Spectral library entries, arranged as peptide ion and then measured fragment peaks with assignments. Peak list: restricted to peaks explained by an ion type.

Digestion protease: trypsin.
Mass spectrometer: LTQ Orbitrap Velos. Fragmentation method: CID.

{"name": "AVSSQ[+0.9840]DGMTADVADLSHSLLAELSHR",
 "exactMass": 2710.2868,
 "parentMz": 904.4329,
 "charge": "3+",
 "MZ": [589.245, 681.879, 774.912, 775.409, 824.450, 825.464, 847.732, 881.959, 917.477, 917.979, 967.997, 1024.524, 1033.521, 1062.028, 1110.531, 1111.047, 1119.544, 1184.062, 1227.573, 1262.594, 1271.091],
 "intensity": [12, 11, 19, 20, 14, 11, 100, 35, 20, 25, 96, 15, 23, 64, 13, 11, 75, 21, 18, 16, 61],
 "ion": ["b6", "y12++", "y14++", "y14++ M+1", "y15++", "y7", "y24+++", "y16++", "y17++", "y17++ M+1", "y18++", "y19-H2O++", "y19++", "y20++", "y21-H2O++", "y21-NH3++", "y21++", "y22++", "y23++", "y24-NH3++", "y24++"]}
ID confidence: high

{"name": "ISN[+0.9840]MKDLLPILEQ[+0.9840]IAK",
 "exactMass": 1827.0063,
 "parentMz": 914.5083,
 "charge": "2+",
 "MZ": [316.150, 447.192, 453.268, 460.276, 470.297, 575.284, 582.312, 589.318, 672.302, 690.309, 691.411, 695.397, 702.402, 749.403, 756.938, 803.395, 814.452, 857.967, 894.535, 898.472, 1025.624, 1126.619, 1138.708, 1239.704, 1253.734, 1381.826, 1497.793, 1610.874],
 "intensity": [15, 13, 7, 17, 13, 21, 34, 17, 14, 36, 20, 51, 21, 7, 67, 72, 25, 11, 15, 27, 83, 9, 43, 7, 100, 17, 10, 7],
 "ion": ["b3", "b4", "int(PILE)", "y4", "int(KDLL)", "b5", "int(PILEQ[+0.9840])", "y5", "b6-H2O", "b6", "y12++", "int(PILEQ[+0.9840]I)", "y6", "b13++", "y13++", "b7", "y14++", "y15++", "y8-H2O", "b8-H2O", "y9", "b10", "y10", "b11", "y11", "y12", "b13", "b14"]}
ID confidence: high